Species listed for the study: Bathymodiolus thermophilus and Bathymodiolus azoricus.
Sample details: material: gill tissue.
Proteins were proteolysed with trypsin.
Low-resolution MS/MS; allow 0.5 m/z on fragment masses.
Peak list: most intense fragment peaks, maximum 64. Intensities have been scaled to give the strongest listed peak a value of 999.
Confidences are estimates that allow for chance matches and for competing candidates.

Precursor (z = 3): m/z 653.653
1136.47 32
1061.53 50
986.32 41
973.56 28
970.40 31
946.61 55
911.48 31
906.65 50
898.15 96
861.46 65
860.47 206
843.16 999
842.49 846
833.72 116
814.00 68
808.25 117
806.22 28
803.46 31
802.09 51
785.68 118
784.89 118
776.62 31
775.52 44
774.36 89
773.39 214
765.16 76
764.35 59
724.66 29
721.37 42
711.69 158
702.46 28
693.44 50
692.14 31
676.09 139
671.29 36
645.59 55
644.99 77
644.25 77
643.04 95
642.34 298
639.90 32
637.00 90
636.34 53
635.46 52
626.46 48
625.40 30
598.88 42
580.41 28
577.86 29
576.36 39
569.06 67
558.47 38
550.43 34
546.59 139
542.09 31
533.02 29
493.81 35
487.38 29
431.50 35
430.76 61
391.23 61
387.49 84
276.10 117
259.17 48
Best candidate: FQDFATIYLSPSNYHR
Confidence: confident, 99%
Other candidates: none
Chemical formula: C91H127N23O26
Matched intensity: 44%
Bond coverage: 10 of 15
Residues the ladder does not order: A5-T6, S12-R16
Peaks accounted for: y6+ = 773.39, y6++ = 387.49, y7+ +S = 860.47, y8+ +L = 973.56, y8++ = 487.38, y9+ +Y = 1136.47, y10++ +I = 625.40, y12++ +AT = 711.69, y13++ +F = 784.89, y14++ +D = 842.49, y15++ +Q = 906.65, b2+ +FQ = 276.10, b3+ +D = 391.23, b8++ = 493.81, b9++ +L = 550.43, b11++ +SP = 642.34, b2-NH3+ = 259.17, y11++ or y5+ = 676.09, y6+ isotope = 774.36, y7+ isotope = 861.46